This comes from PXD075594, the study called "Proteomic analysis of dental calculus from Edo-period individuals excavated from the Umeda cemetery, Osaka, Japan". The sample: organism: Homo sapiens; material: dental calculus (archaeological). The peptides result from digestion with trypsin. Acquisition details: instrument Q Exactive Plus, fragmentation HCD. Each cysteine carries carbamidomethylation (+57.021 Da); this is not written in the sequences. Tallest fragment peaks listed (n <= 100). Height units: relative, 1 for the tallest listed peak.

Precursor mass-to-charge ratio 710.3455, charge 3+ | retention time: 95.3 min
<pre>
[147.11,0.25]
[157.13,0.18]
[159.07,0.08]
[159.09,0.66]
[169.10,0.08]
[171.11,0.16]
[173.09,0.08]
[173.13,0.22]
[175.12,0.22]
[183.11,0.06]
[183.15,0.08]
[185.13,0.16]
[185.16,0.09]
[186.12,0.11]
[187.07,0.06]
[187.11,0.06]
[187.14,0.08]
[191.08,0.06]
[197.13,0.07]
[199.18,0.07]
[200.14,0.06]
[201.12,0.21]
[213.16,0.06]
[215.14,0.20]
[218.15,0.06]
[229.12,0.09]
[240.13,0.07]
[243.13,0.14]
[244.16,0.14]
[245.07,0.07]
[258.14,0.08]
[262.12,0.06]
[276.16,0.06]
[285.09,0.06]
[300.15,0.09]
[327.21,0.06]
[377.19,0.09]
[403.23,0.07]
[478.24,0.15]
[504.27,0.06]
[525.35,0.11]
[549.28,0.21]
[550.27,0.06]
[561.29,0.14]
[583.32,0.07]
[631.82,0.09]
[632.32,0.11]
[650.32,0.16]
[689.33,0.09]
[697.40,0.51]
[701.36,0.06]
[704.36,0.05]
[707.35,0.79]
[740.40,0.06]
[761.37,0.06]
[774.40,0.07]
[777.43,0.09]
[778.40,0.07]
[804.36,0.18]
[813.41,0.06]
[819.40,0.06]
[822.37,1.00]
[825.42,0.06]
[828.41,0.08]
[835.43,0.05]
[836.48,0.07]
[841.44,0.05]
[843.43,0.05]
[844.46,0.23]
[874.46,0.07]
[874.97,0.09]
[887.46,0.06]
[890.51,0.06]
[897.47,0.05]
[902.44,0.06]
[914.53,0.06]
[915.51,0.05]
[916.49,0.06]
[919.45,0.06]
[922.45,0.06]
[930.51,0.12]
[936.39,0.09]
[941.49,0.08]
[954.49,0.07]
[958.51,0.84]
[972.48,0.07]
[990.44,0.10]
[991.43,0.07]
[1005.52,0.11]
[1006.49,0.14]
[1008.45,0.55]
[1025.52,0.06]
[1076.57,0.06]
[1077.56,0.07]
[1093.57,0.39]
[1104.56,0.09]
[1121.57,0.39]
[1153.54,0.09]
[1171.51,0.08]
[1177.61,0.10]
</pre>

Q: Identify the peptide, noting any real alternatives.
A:
1) AVRVVGDFNYWDGTATAMR | 0.99

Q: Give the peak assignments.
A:
- y1, 175.12
- y3, 377.19
- y4, 478.24
- y5, 549.28
- y6, 650.32
- y7, 707.35
- y8, 822.37
- y9, 1008.45
- y10, 1171.51
- b2, 171.11
- b3, 327.21
- b5, 525.35
- b7, 697.40
- b8, 844.46
- b9, 958.51
- b10, 1121.57
- b10++, 561.29
- y6-H2O, 632.32
- y7-H2O, 689.33
- y8-H2O, 804.36
- y9-H2O, 990.44
- y9-NH3, 991.43
- a9, 930.51
- a10, 1093.57
- GT internal, 159.07
- TA internal, 173.09
- FN internal, 262.12
- imm. W, 159.09

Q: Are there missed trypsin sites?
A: Count: 1. Location: after R3.